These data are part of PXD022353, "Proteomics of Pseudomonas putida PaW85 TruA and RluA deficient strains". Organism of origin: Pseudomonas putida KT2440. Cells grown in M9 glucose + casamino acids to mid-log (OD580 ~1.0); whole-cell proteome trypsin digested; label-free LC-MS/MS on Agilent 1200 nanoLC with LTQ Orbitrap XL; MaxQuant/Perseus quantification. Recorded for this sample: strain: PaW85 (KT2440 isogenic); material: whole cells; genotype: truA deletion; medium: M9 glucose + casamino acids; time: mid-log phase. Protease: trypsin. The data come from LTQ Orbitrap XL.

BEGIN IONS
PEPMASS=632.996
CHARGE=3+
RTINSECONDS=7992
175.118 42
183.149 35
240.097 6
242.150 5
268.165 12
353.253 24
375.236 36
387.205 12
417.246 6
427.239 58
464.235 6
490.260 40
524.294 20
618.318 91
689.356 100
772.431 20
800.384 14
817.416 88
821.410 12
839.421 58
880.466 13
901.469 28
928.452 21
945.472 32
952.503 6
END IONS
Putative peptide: LGPIGSQGEIQQAQDSIR (secure)
Mods: none
Cleavages seen: 9 of 17
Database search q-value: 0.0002
Protein match: Endolytic peptidoglycan transglycosylase RlpA (rlpA, Q88DM1)
Order not shown by the fragments: L1-P3, I4-E9, S16-I17
Fragment annotation:
m/z 175.118: y1
m/z 242.150: IQ internal
m/z 268.165: b3
m/z 375.236: y3
m/z 464.235: y8-H2O^2
m/z 490.260: y4
m/z 618.318: y5
m/z 689.356: y6
m/z 800.384: y7-NH3
m/z 817.416: y7
m/z 821.410: b9-H2O
m/z 839.421: b9
m/z 928.452: y8-NH3
m/z 945.472: y8
m/z 952.503: b10
Apparently also in the isolation window: RGGGVPPTSALEQQVLER, charge 3, m/z 632.01; its peaks: y3 417.246, b5 427.239, b6 524.294, y6 772.431, b10 880.466, y7 901.469